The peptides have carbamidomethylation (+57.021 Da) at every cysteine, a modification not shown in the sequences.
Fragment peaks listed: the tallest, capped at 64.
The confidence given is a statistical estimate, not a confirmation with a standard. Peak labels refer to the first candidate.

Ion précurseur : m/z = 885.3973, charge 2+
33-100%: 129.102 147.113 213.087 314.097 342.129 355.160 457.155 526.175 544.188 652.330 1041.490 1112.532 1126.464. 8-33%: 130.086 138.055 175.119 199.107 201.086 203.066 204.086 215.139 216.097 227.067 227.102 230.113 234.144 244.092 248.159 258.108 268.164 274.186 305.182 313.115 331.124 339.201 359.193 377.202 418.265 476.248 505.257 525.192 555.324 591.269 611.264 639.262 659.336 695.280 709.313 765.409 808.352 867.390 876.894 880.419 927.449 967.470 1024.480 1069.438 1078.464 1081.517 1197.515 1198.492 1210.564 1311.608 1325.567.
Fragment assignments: 129.102 y1-H2O+; 130.086 y1-NH3+; 147.113 y1+; 216.097 a2+; 227.067 b2-NH3+; 244.092 b2+; 248.159 y2+; 313.115 b3-H2O+; 314.097 b3-NH3+; 331.124 b3+; 359.193 y3-H2O+; 377.202 y3+; 505.257 y4+; 652.330 y5+; 765.409 y6+; 967.470 y8+; 1081.517 y9+; 1210.564 y10+; 1311.608 y11+
Peptide call: QDSQTENSDIFQETK, probability 99%
Mods: none
Calculated monoisotopic mass: 1768.7752 Da
Precursor error: +2.8 ppm
Explained intensity: 28%
Bonds covered: 12 of 14
Protein: Thyroid hormone receptor interactor 11 (Trip11, B2RY51)
Position in protein: 981-995
Organism: Mus musculus
Neutral mass: 1768.780 Da
Order not fixed by the main ion series: Q1-D2, S8-D9

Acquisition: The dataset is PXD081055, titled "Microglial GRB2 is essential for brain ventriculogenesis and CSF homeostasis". Species of origin: Mus musculus. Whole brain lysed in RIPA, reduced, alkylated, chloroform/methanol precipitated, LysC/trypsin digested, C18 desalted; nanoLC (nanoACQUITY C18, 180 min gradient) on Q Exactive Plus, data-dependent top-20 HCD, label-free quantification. Experimental condition: material: whole brain; genotype: wild type (Grb2 fl/fl control). Proteolytic enzyme: trypsin. Instrument: Q Exactive Plus, HCD.